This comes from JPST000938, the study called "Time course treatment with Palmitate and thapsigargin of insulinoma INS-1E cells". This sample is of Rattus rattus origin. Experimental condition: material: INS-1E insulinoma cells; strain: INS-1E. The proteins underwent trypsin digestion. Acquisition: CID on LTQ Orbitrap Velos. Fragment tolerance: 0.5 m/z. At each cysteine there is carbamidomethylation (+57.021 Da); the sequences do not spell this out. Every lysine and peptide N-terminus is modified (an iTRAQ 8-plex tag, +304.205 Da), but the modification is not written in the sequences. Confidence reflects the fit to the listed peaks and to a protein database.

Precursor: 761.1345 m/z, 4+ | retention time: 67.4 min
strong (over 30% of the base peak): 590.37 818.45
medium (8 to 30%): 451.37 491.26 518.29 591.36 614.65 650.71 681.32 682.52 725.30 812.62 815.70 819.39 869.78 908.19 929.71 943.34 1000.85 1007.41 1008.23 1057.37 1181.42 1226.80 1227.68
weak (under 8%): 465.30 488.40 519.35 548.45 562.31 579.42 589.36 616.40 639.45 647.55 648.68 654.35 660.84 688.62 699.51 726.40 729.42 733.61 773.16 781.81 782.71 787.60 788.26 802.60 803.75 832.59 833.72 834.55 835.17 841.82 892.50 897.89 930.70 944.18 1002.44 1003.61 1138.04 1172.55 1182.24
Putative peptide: SVVPGGGAVEAALSIYLENYATSM[+15.9949]GSR, carrying a sodium ion in place of a proton (+21.982 Da) at an undetermined site - weak
Labelled peaks:
b2: 491.26
a3: 562.31
b3: 590.37
b3 M+1: 591.36
y6: 654.35
y7: 725.30
y14++: 815.70
b8: 929.71
b8 M+1: 930.70
y17++: 943.34
y9: 1002.44
y18++: 1007.41
y19++: 1057.37
y24++: 1226.80